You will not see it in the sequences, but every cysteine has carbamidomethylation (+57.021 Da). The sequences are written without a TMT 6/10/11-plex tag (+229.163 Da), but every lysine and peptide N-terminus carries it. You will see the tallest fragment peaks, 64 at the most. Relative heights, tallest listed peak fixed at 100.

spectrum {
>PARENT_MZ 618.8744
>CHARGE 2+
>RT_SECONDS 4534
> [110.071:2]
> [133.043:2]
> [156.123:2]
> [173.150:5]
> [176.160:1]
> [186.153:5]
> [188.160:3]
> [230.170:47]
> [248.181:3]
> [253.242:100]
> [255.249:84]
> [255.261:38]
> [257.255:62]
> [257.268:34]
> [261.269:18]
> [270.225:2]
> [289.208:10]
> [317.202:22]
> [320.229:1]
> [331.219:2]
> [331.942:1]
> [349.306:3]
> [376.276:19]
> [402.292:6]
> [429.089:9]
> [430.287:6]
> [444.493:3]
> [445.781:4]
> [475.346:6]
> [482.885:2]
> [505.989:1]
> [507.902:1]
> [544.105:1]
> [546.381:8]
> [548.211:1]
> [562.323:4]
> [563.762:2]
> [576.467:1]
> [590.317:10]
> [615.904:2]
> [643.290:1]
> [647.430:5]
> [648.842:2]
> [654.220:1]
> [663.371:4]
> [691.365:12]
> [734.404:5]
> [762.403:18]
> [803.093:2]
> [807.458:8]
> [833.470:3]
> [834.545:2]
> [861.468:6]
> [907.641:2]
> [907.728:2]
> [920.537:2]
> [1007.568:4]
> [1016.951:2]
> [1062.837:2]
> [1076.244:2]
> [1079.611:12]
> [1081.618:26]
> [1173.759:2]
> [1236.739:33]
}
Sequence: SICTAVK
ID confidence: 0.80
Runners-up: SLCTAVK [0.15]
Measured neutral mass: 1235.734 Da
Interpreted peaks (best match):
133.043  immonium C(cam)
230.170  intact tag
289.208  a1
317.202  b1
376.276  y1
402.292  a2
430.287  b2
475.346  y2
546.381  y3
562.323  a3
590.317  b3
647.430  y4
663.371  a4
691.365  b4
734.404  a5
762.403  b5
807.458  y5
833.470  a6
861.468  b6
920.537  y6
1236.739  precursor

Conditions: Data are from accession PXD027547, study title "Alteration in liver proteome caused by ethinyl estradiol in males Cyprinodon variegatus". The analysed material came from Cyprinodon variegatus. Sample details: run type: fraction series; material: liver; sex: male; TMT mix: 5 ethinyl estradiol 100 ng/L pools and 5 solvent control (DMSO) pools; time: 7 days exposure. Enzyme: trypsin. Instrument = LTQ Orbitrap Elite.